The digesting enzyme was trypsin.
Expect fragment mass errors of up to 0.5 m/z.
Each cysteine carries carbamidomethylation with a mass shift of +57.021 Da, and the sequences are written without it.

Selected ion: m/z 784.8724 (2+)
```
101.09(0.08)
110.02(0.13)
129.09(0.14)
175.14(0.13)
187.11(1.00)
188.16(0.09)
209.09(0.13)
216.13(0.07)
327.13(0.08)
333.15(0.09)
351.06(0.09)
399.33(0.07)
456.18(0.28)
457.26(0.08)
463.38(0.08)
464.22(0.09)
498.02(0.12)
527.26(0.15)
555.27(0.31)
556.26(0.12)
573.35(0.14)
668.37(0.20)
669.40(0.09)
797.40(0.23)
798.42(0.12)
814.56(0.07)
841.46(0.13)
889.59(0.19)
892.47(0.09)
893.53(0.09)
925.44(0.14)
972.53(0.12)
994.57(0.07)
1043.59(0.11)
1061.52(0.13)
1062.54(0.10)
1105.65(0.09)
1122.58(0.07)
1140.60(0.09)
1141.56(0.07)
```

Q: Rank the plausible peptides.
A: SCAHVLEQSQLEPA
Confidence in the match: 0.99
Close rivals: n/a

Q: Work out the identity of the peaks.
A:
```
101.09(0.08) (?)
110.02(0.13) (imm. H)
129.09(0.14) (?)
175.14(0.13) (?)
187.11(1.00) (y2)
188.16(0.09) (?)
209.09(0.13) (?)
216.13(0.07) (?)
327.13(0.08) (?)
333.15(0.09) (?)
351.06(0.09) (?)
399.33(0.07) (b7^2)
456.18(0.28) (b4)
457.26(0.08) (b4 iso1)
463.38(0.08) (b8^2)
464.22(0.09) (?)
498.02(0.12) (?)
527.26(0.15) (a5)
555.27(0.31) (b5)
556.26(0.12) (b5 iso1)
573.35(0.14) (?)
668.37(0.20) (b6)
669.40(0.09) (b6 iso1)
797.40(0.23) (b7)
798.42(0.12) (b7 iso1)
814.56(0.07) (?)
841.46(0.13) (?)
889.59(0.19) (?)
892.47(0.09) (?)
893.53(0.09) (?)
925.44(0.14) (b8)
972.53(0.12) (?)
994.57(0.07) (b9-H2O)
1043.59(0.11) (?)
1061.52(0.13) (?)
1062.54(0.10) (?)
1105.65(0.09) (?)
1122.58(0.07) (b10-H2O)
1140.60(0.09) (b10)
1141.56(0.07) (b10 iso1)
```

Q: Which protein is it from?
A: ADAMTS-like protein 4 (Adamtsl4, Q80T21), residues 1023 to 1036.

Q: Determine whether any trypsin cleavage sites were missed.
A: Count: 0.